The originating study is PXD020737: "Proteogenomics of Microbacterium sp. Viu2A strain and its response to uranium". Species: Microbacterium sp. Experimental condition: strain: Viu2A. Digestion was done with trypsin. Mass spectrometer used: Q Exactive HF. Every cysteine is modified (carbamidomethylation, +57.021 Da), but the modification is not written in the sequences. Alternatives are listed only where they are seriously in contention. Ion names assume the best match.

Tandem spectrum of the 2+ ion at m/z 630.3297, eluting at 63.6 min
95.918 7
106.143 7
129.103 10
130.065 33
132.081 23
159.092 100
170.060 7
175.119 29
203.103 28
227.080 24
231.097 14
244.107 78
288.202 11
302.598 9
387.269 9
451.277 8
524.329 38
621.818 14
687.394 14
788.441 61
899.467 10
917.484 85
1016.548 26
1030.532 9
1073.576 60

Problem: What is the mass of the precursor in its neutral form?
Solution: 1258.645 Da; that is (m/z − 1.00728) times 2.

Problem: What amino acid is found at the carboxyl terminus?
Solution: R, arginine.

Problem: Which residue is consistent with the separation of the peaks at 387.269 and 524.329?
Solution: That is a gap of 137.060, so it matches histidine (H) (residue mass 137.059).

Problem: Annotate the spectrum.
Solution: 175.119 -> y1; 288.202 -> y2; 387.269 -> y3; 524.329 -> y4; 687.394 -> y5; 788.441 -> y6; 917.484 -> y7; 1016.548 -> y8; 1073.576 -> y9; 244.107 -> b2; 899.467 -> y7-H2O; 621.818 -> p-NH3++; 203.103 -> ET-CO internal; 231.097 -> ET internal; 159.092 -> imm. W

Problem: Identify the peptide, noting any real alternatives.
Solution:
  WGVETYHVLR: 0.99

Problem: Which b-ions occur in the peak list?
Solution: b2.

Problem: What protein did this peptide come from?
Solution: Phosphopyruvate hydratase (eno, A0ACD4B373, Microbacterium maritypicum), residues 181 to 190.

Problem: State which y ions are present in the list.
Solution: y1, y2, y3, y4, y5, y6, y7, y8 and y9.

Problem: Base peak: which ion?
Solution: m/z 159.092 is due to imm. W, that is, the immonium ion of tryptophan.